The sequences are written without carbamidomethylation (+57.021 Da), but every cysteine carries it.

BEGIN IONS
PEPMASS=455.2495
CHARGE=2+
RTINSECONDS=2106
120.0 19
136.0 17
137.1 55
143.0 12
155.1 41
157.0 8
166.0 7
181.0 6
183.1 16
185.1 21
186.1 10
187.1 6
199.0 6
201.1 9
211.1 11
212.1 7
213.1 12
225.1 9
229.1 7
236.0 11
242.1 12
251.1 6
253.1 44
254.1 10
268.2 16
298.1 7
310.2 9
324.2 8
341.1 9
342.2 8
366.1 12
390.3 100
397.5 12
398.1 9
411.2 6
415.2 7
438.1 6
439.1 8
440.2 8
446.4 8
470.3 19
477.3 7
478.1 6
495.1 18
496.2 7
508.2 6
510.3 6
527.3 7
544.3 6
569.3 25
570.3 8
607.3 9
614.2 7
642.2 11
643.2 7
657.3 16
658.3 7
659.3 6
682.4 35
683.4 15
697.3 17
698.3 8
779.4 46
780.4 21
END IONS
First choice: DHLEFLK(+8) - 99%
PTMs: a heavy SILAC label on K7
Monoisotopic mass: 908.4847 Da
Backbone bonds with an ion: 5 of 6
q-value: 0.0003
Source protein: 5'-3' exoribonuclease 1 (XRN1, P22147)
Taxon: Saccharomyces cerevisiae
Residues whose order the peaks leave open: D1-H2
Marked peaks:
137.1 y1-18
253.1 b2
155.1 y1
120.0 imm. F
495.1 b4
268.2 y2
657.3 y5
366.1 b3
642.2 b5
225.1 a2
658.3 y5 isotope
415.2 y3
477.3 b4-18
496.2 b4 isotope
251.1 y2-17
544.3 y4

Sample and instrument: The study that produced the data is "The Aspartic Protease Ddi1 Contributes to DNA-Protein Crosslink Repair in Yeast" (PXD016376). Species: Saccharomyces cerevisiae. Experimental condition: material: chromatin fraction. Cleaved with trypsin. Fragmentation was carried out by HCD, with Orbitrap Fusion as the instrument. Expect fragment mass errors of up to 0.5 m/z.